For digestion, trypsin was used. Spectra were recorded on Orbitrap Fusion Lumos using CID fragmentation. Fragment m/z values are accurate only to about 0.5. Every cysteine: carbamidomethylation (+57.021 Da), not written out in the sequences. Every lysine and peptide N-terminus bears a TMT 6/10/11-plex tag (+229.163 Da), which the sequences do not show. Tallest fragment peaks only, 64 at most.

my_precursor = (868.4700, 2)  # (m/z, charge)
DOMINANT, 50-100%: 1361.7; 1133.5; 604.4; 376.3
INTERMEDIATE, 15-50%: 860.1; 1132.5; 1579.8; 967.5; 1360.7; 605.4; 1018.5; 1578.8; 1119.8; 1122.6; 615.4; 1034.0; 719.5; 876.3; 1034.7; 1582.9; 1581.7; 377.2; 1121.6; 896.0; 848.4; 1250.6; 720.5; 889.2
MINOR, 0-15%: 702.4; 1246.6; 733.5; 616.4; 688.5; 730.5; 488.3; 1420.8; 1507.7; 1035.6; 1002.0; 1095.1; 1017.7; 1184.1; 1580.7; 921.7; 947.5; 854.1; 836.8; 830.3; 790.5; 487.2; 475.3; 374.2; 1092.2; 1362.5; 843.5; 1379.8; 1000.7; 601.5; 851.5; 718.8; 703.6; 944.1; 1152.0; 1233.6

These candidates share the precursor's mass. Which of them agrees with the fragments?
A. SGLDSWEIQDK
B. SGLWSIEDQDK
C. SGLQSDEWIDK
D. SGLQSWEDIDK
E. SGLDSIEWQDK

(D)
Matched ions (b and y): 5 for A, 6 for B, 12 for C, 14 for D and 5 for E.

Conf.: very high, 99%
Interpreted peaks:
376.3  y(1)
604.4  y(3)
719.5  y(4)
848.4  y(5)
1034.7  y(6)
1121.6  y(7)
374.2  b(2)
487.2  b(3)
615.4  b(4)
702.4  b(5)
1132.5  b(8)
1360.7  b(10)
377.2  y(1) M+1
605.4  y(3) M+1
616.4  b(4) M+1
1035.6  y(6) M+1